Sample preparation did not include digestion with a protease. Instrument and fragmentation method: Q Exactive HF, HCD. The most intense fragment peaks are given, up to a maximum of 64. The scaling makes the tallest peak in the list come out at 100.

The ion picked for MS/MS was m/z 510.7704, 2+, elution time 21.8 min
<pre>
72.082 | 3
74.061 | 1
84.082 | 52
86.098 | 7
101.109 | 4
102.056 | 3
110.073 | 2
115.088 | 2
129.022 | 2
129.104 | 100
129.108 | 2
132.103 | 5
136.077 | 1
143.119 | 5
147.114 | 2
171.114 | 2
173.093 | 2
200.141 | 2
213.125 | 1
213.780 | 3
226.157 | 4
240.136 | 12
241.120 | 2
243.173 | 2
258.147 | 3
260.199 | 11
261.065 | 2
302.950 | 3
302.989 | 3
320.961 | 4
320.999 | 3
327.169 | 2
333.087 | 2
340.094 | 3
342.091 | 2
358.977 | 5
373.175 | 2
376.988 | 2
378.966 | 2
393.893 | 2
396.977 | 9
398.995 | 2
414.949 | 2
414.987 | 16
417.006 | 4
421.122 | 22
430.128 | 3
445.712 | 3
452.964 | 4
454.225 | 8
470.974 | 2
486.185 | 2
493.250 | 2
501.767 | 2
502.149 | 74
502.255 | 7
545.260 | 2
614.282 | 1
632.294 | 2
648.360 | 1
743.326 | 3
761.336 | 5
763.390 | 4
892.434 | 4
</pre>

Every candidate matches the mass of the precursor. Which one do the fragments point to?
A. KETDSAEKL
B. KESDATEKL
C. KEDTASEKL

Best fit: C
Totals of matched b and y ions: 7 for A, 7 for B and 10 for C.

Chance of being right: 99%
Assignments: 132.103 (y(1)), 260.199 (y(2)), 648.360 (y(6)), 763.390 (y(7)), 892.434 (y(8)), 258.147 (b(2)), 373.175 (b(3)), 545.260 (b(5)), 632.294 (b(6)), 761.336 (b(7)), 243.173 (y(2)-NH3), 240.136 (b(2)-H2O), 241.120 (b(2)-NH3), 614.282 (b(6)-H2O), 743.326 (b(7)-H2O), 101.109 (a(1)), 501.767 (precursor-H2O^2+), 502.255 (precursor-NH3^2+), 74.061 (immonium T), 84.082 (immonium K-NH3), 86.098 (immonium L/I), 102.056 (immonium E)